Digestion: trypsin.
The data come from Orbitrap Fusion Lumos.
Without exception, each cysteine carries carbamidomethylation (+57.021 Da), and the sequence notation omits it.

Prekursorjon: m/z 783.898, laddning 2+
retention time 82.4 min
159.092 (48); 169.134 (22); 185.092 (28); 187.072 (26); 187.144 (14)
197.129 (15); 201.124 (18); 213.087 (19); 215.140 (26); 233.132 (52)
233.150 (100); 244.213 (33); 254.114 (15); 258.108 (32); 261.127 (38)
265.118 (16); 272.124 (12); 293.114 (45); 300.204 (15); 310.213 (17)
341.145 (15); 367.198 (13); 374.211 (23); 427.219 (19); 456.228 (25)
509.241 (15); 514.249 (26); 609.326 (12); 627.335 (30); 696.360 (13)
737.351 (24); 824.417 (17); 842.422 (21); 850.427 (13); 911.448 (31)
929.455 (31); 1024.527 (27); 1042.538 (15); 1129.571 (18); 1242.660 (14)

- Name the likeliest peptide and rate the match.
  SPSLELSQSLYETL [99%]

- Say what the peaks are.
  y2 = 233.150; int. YE = 293.114; b9 = 929.455; b9-18 = 911.448; b6 = 627.335; b2 = 185.092; b10-18 = 1024.527; b5 = 514.249; y2-18 = 215.140; b8 = 842.422; int. PSLE = 427.219; int. SL = 201.124; b8-18 = 824.417; int. YE-28 = 265.118; b10 = 1042.538; b3-18 = 254.114; b7-18 = 696.360; b4-18 = 367.198; b6-18 = 609.326; b3 = 272.124

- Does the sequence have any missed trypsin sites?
  None present.

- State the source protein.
  Coatomer subunit gamma (EHI_012500, A0A8U0WP21), residues 835 to 848.

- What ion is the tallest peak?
  Peak m/z 233.150 -> y2: the last 2 residues (TL), charge 1+.